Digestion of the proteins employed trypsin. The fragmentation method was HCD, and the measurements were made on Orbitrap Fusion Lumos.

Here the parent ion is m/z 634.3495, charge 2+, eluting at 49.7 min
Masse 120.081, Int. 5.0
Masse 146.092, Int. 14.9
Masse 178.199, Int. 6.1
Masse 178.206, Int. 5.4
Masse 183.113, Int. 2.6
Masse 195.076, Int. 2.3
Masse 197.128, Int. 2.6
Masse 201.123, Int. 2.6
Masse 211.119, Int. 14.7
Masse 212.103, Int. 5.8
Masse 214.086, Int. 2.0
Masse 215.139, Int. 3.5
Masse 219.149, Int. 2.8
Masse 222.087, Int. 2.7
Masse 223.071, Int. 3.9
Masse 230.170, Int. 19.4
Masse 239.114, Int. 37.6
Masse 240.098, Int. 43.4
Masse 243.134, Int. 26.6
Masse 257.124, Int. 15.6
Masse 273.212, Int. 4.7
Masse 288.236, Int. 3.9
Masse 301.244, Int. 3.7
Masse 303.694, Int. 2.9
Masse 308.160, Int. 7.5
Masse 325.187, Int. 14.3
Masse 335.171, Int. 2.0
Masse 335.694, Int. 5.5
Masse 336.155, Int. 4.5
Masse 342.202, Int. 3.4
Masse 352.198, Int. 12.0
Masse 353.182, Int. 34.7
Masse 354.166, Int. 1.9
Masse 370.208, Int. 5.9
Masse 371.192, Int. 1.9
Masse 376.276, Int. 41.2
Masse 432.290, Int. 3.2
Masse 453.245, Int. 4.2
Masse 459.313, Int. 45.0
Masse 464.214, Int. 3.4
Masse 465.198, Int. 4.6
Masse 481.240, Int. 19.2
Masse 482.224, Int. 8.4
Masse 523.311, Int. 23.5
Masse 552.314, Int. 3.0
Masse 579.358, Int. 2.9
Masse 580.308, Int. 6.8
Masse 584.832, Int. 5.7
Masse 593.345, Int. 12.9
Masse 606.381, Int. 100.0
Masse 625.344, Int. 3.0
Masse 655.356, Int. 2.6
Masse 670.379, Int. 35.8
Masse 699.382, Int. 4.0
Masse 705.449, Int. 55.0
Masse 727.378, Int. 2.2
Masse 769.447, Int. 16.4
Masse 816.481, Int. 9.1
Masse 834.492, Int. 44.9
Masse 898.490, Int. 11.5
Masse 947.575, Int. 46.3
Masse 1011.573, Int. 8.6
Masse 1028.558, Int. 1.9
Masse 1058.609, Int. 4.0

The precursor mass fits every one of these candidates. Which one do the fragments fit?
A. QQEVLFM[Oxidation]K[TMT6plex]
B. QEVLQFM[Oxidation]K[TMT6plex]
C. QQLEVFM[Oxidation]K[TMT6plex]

C

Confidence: 0.99
Ion assignments:
- Imm-F, 120.081
- whole tag, 230.170
- b2-H2O, 239.114
- b2-NH3, 240.098
- b2, 257.124
- internal LEV, 342.202
- b3-H2O, 352.198
- b3-NH3, 353.182
- b3, 370.208
- internal QLE, 371.192
- y1, 376.276
- y2-CH4SO, 459.313
- b4-H2O, 481.240
- b4-NH3, 482.224
- y2, 523.311
- b5-H2O, 580.308
- y3-CH4SO, 606.381
- precursor-H2O++, 625.344
- y3, 670.379
- y4-CH4SO, 705.449
- b6-H2O, 727.378
- y4, 769.447
- y5-CH4SO, 834.492
- y5, 898.490
- y6-CH4SO, 947.575
- y6, 1011.573